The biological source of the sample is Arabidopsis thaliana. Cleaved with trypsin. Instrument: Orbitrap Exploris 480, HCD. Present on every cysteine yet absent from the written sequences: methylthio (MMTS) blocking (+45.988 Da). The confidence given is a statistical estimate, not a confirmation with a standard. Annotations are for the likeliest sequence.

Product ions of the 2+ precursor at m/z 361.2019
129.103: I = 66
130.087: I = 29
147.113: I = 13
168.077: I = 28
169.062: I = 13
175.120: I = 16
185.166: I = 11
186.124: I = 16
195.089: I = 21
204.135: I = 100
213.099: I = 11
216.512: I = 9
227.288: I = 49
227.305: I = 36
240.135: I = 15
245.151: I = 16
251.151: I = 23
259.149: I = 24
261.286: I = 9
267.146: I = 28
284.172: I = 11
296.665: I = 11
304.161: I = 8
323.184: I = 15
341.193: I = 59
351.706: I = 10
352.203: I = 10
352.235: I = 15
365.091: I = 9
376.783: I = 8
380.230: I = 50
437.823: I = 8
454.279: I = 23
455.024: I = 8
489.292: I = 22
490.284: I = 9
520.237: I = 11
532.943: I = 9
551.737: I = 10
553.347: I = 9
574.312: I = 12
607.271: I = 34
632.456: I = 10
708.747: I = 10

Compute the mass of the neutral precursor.
M = (m/z − 1.00728) × 2 = 720.389 Da.

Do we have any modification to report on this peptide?
Yes, this peptide has cyclisation to pyroglutamate on the N-terminus.

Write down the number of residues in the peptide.
It contains 7 residues.

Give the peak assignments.
147.11 (y1); 204.14 (y2); 341.19 (y3); 454.28 (y4); 553.35 (y5); 169.06 (b2); 129.10 (y1-H2O); 130.09 (y1-NH3); 186.12 (y2-H2O); 323.18 (y3-H2O); 240.14 (a3); 352.20 (prec-H2O++)

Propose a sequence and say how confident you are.
(-17.03)-QGVLHGK (0.99)

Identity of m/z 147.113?
m/z 147.113 corresponds to y1, i.e. the last residue (K), charge 1+.

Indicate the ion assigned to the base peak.
At m/z 204.135: y2, corresponding to the last 2 residues (GK), charge 1+.

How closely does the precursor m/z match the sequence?
The m/z calculates to 361.2032, so the error is -3.6 ppm.